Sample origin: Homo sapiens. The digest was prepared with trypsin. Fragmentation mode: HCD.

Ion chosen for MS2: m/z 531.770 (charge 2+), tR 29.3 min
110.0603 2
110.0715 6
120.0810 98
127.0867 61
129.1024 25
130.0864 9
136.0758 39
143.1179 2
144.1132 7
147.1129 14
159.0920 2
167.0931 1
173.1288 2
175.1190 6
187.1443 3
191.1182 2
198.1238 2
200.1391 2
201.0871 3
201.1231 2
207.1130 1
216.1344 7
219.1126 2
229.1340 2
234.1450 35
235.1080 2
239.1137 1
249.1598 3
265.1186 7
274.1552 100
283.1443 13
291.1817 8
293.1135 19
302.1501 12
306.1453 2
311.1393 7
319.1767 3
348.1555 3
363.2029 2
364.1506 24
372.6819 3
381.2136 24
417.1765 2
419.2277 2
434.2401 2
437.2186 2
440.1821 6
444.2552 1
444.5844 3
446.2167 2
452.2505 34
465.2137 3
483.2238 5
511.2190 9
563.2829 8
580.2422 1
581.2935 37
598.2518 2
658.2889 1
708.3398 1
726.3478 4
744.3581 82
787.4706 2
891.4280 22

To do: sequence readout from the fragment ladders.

The neutral mass of the precursor (m/z 531.770, 2+) is 1061.525 Da.

y series, C-terminal residue first, counted from water plus a proton (19.018):
y1 147.1129: +128.0951 = K
y2 234.1450: +87.0321 = S
y3 381.2136: +147.0686 = F
y4 452.2505: +71.0369 = A
y5 581.2935: +129.0430 = E
y6 744.3581: +163.0646 = Y
y7 891.4280: +147.0699 = F
From: last y ion; to: whole peptide (MH+); difference: 171.10 = K with the terminal +43.01

The peptide that matches is (+43.01)-KFYEAFSK, with a calculated mass of 1061.518 Da.

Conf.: 0.95
Assignments: y1 = 147.11; y2 = 234.15; y3 = 381.21; y4 = 452.25; y5 = 581.29; y6 = 744.36; y6^2+ = 372.68; y7 = 891.43; y7^2+ = 446.22; b2 = 319.18; b4^2+ = 306.15; y1-H2O = 129.10; y1-NH3 = 130.09; y2-H2O = 216.13; y3-H2O = 363.20; y4-H2O = 434.24; y5-H2O = 563.28; y6-H2O = 726.35; b2-NH3 = 302.15; b3-NH3 = 465.21; a1 = 144.11; a2 = 291.18; AF-CO internal = 191.12; EA internal = 201.09; FS-CO internal = 207.11; AF internal = 219.11; FS internal = 235.11; YE-CO internal = 265.12; FY-CO internal = 283.14; YE internal = 293.11; FY internal = 311.14; EAF internal = 348.16; YEA internal = 364.15; FYE internal = 440.18; FYEA internal = 511.22; immonium F = 120.08; immonium Y = 136.08